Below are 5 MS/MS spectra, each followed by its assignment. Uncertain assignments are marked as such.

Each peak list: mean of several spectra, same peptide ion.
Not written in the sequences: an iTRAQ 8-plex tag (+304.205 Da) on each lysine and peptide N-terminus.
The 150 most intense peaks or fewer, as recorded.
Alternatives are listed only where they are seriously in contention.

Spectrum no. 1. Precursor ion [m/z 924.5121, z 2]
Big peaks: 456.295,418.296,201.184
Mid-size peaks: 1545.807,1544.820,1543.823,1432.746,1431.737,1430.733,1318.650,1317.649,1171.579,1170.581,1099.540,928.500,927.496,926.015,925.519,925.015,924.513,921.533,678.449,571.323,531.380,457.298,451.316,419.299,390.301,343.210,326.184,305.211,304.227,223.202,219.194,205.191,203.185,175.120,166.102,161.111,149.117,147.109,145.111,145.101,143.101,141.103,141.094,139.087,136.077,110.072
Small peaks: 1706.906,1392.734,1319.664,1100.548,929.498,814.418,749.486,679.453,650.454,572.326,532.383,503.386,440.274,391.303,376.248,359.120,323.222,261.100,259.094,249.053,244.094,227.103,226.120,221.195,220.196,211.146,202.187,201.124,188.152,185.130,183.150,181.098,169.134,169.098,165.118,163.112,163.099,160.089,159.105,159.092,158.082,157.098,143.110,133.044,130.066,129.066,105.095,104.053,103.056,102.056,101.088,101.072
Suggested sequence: ILFAGDLQDDLPAR (prob. 0.99)
Assigned peaks: 418.30 (b1) | 456.30 (y4) | 925.52 (parent^2 2nd isotope) | 1431.74 (y13 isotope) | 305.21 (cleaved tag) | 1430.73 (y13) | 175.12 (y1) | 925.02 (parent^2 isotope) | 531.38 (b2) | 571.32 (y5) | 927.50 (y8) | 924.51 (parent^2) | 343.21 (y3) | 457.30 (y4 isotope) | 1317.65 (y12) | 326.18 (y3-NH3) | 390.30 (a1) | 141.10 (internal-PA-CO) | 1170.58 (y11) | 1318.65 (y12 isotope) | 928.50 (y8 isotope) | 419.30 (b1 isotope) | 1432.75 (y13 2nd isotope) | 678.45 (b3) | 1099.54 (y10) | 926.02 (parent^2 3rd isotope) | 1171.58 (y11 isotope) | 921.53 (b6) | 169.10 (internal-PA) | 101.07 (immonium Q) | 572.33 (y5 isotope) | 1100.55 (y10 isotope) | 532.38 (b2 isotope) | 1319.66 (y12 2nd isotope) | 1392.73 (b10) | 749.49 (b4) | 503.39 (a2) | 650.45 (a3) | 679.45 (b3 isotope) | 929.50 (y8 2nd isotope) | 814.42 (y7) | 244.09 (internal-QD) | 391.30 (a1 isotope) | 359.12 (internal-QDD) | 211.15 (internal-LP) | 183.15 (internal-LP-CO) | 129.07 (internal-AG)

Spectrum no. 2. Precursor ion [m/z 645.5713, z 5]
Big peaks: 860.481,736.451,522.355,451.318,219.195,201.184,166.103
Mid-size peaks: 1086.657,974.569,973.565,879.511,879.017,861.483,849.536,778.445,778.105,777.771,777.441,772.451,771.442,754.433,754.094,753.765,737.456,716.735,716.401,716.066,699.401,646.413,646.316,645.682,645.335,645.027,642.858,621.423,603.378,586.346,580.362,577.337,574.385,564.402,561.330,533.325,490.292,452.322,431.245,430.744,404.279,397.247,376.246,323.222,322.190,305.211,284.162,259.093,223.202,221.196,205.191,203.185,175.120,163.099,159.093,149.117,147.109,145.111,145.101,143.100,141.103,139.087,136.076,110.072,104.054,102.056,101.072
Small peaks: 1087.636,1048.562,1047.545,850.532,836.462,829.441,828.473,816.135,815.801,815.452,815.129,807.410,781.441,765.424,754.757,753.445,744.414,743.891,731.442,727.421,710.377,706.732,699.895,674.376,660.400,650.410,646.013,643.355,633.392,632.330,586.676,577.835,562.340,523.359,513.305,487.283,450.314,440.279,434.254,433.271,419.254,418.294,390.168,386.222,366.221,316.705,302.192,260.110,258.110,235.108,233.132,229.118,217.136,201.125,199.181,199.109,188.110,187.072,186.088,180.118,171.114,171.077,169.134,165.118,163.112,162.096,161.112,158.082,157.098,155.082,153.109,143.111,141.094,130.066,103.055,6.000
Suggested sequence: AGQVLGELDHKPYEIALMQAK (prob. 0.99)
Assigned peaks: 451.32 (y1) | 522.36 (y2) | 777.77 (b16^3 isotope) | 104.05 (immonium M) | 777.44 (b16^3) | 110.07 (immonium H) | 136.08 (immonium Y) | 305.21 (cleaved tag) | 101.07 (immonium Q) | 102.06 (immonium E) | 754.09 (b15^3 isotope) | 778.11 (b16^3 2nd isotope) | 716.07 (b14^3) | 716.40 (b14^3 isotope) | 561.33 (b3) | 754.43 (b15^3 2nd isotope) | 753.77 (b15^3) | 716.74 (b14^3 2nd isotope) | 586.35 (b11^3) | 879.02 (b11^2) | 452.32 (y1 isotope) | 778.45 (b16^3 3rd isotope) | 879.51 (b11^2 isotope) | 376.25 (b1) | 633.39 (y3-NH3) | 586.68 (b11^3 isotope) | 523.36 (y2 isotope) | 660.40 (b4) | 562.34 (b3 isotope) | 390.17 (internal-PYE) | 815.45 (b17^3 isotope) | 754.76 (b15^3 3rd isotope) | 433.27 (b2) | 650.41 (y3) | 815.13 (b17^3)

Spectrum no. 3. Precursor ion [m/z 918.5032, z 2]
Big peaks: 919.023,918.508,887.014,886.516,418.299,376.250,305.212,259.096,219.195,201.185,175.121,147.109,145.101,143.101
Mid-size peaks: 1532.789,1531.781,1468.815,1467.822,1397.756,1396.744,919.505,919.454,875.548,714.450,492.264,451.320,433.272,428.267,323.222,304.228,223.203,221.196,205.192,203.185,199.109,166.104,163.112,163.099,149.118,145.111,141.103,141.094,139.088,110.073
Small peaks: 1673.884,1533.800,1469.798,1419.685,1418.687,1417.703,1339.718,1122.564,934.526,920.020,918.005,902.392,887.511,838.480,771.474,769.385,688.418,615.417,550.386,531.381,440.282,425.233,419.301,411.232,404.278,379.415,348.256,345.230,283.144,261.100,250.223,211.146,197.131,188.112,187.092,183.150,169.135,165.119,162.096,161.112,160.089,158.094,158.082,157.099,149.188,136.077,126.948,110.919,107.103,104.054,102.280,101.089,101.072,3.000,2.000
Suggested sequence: AGPLAGYPVVDM[+15.9949]GIR (prob. 0.99)
Assigned peaks: 376.25 (b1) | 175.12 (y1) | 918.51 (parent^2) | 305.21 (cleaved tag) | 919.02 (parent^2 isotope) | 886.52 (parent-CH4SO^2) | 887.01 (parent-CH4SO^2 isotope) | 433.27 (b2) | 428.27 (y4-CH4SO) | 714.45 (b5) | 492.26 (y4) | 771.47 (b6) | 934.53 (b7) | 136.08 (immonium Y) | 838.48 (y8-CH4SO) | 158.09 (y1-NH3) | 1122.56 (y10) | 887.51 (parent-CH4SO^2 2nd isotope) | 348.26 (a1) | 345.23 (y3) | 104.05 (immonium M)

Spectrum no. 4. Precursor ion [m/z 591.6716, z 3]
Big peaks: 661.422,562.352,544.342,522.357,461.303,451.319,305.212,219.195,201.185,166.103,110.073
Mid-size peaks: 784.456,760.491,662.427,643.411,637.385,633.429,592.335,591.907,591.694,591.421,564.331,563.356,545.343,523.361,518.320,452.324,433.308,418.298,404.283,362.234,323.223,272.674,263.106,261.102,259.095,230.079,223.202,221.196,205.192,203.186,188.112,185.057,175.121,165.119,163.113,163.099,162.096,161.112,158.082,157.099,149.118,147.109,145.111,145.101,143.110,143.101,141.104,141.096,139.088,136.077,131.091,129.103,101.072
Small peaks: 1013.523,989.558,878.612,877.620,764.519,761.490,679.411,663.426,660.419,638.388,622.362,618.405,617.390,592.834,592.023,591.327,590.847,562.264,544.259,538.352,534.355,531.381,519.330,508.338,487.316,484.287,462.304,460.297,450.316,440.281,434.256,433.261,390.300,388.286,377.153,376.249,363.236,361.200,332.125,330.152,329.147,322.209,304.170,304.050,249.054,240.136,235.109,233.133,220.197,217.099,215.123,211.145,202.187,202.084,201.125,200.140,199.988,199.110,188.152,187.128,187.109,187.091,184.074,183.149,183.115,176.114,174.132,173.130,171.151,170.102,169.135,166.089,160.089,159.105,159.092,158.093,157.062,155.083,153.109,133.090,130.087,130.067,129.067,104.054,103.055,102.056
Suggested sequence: GVTVVNN[+0.9840]FDAK (prob. 0.55); GVTVVN[+0.9840]NFDAK (prob. 0.45)
These differ only in where the modification sits.
Assigned peaks, assuming the first: 451.32 (y1) | 562.35 (b3) | 544.34 (b3-H2O) | 661.42 (b4) | 522.36 (y2) | 461.30 (b2) | 305.21 (cleaved tag) | 362.23 (b1) | 637.39 (y3) | 760.49 (b5) | 643.41 (b4-H2O) | 545.34 (b3-H2O isotope) | 563.36 (b3 isotope) | 452.32 (y1 isotope) | 662.43 (b4 isotope) | 523.36 (y2 isotope) | 784.46 (y4) | 633.43 (a4) | 433.31 (a2) | 1013.52 (y6) | 638.39 (y3 isotope) | 989.56 (b7) | 761.49 (b5 isotope) | 462.30 (b2 isotope) | 329.15 (internal-VNN[+0.9840]) | 534.36 (a3) | 363.24 (b1 isotope) | 663.43 (b4 2nd isotope) | 330.15 (internal-VNN[+0.9840] isotope)

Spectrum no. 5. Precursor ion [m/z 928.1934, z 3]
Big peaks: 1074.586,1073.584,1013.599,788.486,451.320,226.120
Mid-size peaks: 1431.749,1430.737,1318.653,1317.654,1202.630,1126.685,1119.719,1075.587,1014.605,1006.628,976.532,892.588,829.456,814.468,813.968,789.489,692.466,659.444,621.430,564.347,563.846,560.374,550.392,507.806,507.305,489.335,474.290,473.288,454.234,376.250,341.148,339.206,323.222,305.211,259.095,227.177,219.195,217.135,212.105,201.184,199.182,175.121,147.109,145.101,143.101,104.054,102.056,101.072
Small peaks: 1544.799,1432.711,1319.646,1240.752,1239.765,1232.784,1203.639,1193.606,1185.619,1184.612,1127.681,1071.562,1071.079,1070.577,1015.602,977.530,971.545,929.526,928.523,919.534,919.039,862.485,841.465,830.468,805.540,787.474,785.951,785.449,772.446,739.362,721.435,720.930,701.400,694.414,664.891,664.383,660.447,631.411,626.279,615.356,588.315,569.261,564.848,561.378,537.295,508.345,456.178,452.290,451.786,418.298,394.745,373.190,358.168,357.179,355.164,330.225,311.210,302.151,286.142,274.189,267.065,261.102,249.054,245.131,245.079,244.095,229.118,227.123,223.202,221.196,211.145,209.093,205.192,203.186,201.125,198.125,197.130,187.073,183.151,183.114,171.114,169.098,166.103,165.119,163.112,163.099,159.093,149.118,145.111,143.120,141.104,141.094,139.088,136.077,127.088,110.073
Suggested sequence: ALAVEPQILLLDEPFGALDAQVR (prob. 0.99)
Assigned peaks: 788.49 (b5) | 1073.58 (y10) | 1013.60 (b7) | 1074.59 (y10 isotope) | 473.29 (y4) | 789.49 (b5 isotope) | 659.44 (b4) | 1014.61 (b7 isotope) | 560.37 (b3) | 175.12 (y1) | 1317.65 (y12) | 489.34 (b2) | 376.25 (b1) | 829.46 (y8) | 339.21 (internal-PQI) | 1318.65 (y12 isotope) | 1126.69 (b8) | 305.21 (cleaved tag) | 1430.74 (y13) | 474.29 (y4 isotope) | 1202.63 (y11) | 102.06 (immonium E) | 1431.75 (y13 isotope) | 1075.59 (y10 2nd isotope) | 454.23 (internal-VEPQ) | 101.07 (immonium Q) | 976.53 (y9) | 588.32 (y5) | 660.45 (b4 isotope) | 1127.68 (b8 isotope) | 1203.64 (y11 isotope) | 772.45 (y7) | 1015.60 (b7 2nd isotope) | 977.53 (y9 isotope) | 1239.77 (b9) | 701.40 (y6) | 561.38 (b3 isotope) | 830.47 (y8 isotope) | 1319.65 (y12 2nd isotope) | 373.19 (internal-PFGA) | 286.14 (y5-NH3^2) | 1184.61 (y11-H2O) | 358.17 (internal-LDE) | 302.15 (internal-PFG) | 1240.75 (b9 isotope) | 355.16 (internal-EPQ) | 537.30 (y10^2) | 452.29 (internal-PQIL) | 357.18 (internal-GALD) | 1185.62 (y11-H2O isotope) | 274.19 (y2)

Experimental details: The biological material was derived from Escherichia coli. Fragmentation was carried out by HCD.